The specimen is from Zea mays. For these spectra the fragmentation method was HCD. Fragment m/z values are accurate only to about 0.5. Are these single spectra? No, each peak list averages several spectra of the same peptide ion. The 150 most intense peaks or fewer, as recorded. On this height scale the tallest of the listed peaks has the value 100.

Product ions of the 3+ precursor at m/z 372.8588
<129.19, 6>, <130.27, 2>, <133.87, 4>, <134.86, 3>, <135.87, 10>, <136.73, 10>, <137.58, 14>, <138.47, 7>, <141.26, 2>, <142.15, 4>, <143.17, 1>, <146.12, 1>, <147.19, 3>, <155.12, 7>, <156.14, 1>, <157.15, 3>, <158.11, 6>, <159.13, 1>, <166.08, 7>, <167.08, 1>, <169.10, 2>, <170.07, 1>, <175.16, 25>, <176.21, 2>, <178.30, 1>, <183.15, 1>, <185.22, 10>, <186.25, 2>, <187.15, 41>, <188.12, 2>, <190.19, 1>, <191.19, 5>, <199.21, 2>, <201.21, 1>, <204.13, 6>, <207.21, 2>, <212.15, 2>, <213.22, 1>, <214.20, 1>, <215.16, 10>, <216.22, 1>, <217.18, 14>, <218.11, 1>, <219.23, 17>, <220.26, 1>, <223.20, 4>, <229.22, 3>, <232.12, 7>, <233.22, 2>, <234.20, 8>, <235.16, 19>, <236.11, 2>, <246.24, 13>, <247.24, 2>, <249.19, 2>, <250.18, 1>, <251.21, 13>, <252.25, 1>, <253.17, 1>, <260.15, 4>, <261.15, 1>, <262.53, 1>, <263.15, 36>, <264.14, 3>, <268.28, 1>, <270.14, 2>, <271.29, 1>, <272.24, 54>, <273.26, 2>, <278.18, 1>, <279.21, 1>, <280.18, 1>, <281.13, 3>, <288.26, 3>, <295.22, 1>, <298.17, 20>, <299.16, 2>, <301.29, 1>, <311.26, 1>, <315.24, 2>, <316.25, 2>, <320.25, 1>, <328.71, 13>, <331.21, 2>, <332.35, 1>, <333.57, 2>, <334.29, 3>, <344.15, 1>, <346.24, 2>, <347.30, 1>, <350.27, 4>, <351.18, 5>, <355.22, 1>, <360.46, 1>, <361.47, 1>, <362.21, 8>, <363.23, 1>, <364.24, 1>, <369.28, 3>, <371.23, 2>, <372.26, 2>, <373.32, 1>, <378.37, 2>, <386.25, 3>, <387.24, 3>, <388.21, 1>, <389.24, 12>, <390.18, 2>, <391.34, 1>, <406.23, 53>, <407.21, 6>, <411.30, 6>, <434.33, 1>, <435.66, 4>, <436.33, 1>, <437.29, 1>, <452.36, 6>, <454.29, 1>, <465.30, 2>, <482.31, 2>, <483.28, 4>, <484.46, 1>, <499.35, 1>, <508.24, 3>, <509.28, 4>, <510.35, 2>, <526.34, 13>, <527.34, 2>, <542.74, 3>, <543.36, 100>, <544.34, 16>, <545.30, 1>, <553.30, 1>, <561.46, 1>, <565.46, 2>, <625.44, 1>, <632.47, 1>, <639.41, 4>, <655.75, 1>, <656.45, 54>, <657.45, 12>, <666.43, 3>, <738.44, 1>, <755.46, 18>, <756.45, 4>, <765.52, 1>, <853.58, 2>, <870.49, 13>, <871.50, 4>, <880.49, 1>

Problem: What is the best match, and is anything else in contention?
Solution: VFDVIHC[Carbamidomethyl]AR (confidence 99%)

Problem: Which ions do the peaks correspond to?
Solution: 157.15 = y1-H2O; 158.11 = y1-NH3; 175.16 = y1; 219.23 = a2; 246.24 = y2; 272.24 = y4(2+); 328.71 = y5(2+); 362.21 = b3; 363.23 = b3 13C; 378.37 = y6(2+); 389.24 = y3-NH3; 390.18 = y3-NH3 13C; 406.23 = y3; 407.21 = y3 13C; 509.28 = y8(2+); 543.36 = y4; 544.34 = y4 13C; 656.45 = y5; 657.45 = y5 13C; 755.46 = y6; 756.45 = y6 13C; 870.49 = y7

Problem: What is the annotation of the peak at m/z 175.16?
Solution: The ion observed at m/z 175.16 is y1. It represents the last residue (R), charge 1+.

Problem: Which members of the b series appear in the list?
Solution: b3.

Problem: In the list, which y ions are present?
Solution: y1, y2, y3, y4, y5, y6, y7 and y8.